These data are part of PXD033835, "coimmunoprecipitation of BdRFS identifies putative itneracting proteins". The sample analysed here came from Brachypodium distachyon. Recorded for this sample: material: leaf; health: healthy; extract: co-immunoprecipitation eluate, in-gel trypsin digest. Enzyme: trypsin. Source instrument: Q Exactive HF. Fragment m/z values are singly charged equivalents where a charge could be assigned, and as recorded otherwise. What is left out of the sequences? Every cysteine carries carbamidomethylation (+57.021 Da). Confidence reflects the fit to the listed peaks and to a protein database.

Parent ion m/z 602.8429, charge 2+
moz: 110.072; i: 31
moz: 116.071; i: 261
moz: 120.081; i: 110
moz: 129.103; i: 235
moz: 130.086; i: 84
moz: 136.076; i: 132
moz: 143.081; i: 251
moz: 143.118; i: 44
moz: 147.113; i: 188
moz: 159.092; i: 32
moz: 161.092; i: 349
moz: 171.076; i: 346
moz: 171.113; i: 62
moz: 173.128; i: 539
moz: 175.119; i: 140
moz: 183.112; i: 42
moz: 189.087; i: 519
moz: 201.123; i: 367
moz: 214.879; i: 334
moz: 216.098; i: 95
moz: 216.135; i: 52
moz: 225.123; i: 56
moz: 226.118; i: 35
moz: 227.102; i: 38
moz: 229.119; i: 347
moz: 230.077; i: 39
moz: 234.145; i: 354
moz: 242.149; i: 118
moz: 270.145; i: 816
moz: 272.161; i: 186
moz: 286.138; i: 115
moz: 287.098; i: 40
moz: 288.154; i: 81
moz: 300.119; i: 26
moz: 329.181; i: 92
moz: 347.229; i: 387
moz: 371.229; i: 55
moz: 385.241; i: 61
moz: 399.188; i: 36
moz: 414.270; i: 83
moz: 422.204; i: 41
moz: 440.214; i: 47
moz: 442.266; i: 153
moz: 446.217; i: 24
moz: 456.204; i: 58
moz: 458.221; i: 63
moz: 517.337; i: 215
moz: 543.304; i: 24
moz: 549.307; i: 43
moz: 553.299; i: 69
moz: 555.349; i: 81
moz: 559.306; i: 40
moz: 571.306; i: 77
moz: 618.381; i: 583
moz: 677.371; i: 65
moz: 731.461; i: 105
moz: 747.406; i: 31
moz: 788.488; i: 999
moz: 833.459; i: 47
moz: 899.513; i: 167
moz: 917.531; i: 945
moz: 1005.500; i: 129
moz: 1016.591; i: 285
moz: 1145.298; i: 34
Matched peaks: y_1 +K 147.11; y_2 +S 234.15; y_3 +I 347.23; y_5 +GI 517.34; y_6 +T 618.38; y_7 +I 731.46; y_8 +G 788.49; y_9 +E 917.53; y_10 +V 1016.59; b_2 +ST 189.09; b_3 +V 288.15; y_1-18 129.10; y_1-17 130.09; y_2-18 216.14; y_9-18 899.51; b_2-18 171.08; b_3-18 270.15; b_4-18 399.19; b_5-18 456.20; a_2 161.09; int. GI-28 143.12; int. GI 171.11; int. TV-28 173.13; int. TV-18 183.11; int. TV 201.12; int. VE 229.12; int. GIT 272.16; int. VEG 286.14; int. GITG 329.18; int. GIIS 371.23
Possible peptides:
1. STVEGITGIISK	firm
Formula: C52H93N13O19
Intensity explained: 75%
Bonds covered: 9 of 11
Protein's organism: Brachypodium distachyon
Stretches of unproven order: S1-T2, G8-I9